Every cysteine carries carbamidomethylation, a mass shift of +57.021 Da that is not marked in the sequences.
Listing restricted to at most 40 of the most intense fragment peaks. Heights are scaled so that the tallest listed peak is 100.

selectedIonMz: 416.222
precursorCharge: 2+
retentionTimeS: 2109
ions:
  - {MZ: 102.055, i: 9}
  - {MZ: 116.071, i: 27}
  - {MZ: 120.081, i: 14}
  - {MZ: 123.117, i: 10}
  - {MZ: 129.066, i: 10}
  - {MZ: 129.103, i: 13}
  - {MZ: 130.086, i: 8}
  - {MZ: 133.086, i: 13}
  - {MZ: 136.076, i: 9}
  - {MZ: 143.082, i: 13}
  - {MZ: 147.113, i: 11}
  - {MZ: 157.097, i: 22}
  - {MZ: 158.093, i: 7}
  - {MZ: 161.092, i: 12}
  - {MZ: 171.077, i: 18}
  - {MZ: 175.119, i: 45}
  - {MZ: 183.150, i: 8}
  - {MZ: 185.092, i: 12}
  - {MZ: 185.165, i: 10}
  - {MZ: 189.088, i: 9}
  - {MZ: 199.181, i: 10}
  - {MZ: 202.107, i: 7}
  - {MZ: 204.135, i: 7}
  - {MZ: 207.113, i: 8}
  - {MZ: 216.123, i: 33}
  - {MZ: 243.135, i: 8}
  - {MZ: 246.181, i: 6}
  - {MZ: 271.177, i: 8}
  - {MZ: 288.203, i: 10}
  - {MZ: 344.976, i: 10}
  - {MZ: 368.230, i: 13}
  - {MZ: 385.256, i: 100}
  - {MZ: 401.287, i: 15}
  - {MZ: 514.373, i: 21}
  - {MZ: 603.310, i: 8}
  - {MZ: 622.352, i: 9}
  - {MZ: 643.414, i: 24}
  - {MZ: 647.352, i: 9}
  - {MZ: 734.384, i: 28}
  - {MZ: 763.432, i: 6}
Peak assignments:
ion	m/z
immonium F	120.081
a2	157.097
y1-NH3	158.093
y1	175.119
b2	185.092
y2-NH3	271.177
y2	288.203
y3-NH3	368.230
y3	385.256
y5	647.352
y6	734.384
Candidate sequences:
#1 PSFDPIR	0.98
Explained intensity: 43%
Cleavages seen: 5 of 6
Source protein: Uncharacterized protein (PTTT1_LOCUS33051, A0A8J9TGF6)
Location: 2-8
Protein's organism: Phaeodactylum tricornutum

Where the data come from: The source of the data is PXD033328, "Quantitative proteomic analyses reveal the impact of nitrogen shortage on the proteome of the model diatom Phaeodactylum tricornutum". Source species: Phaeodactylum tricornutum. Experimental condition: strain: Pt1 CCMP2561; material: cells; time: 7 days. The peptides come from proteins digested with trypsin. MS2 spectra: HCD, acquired on Q Exactive HF.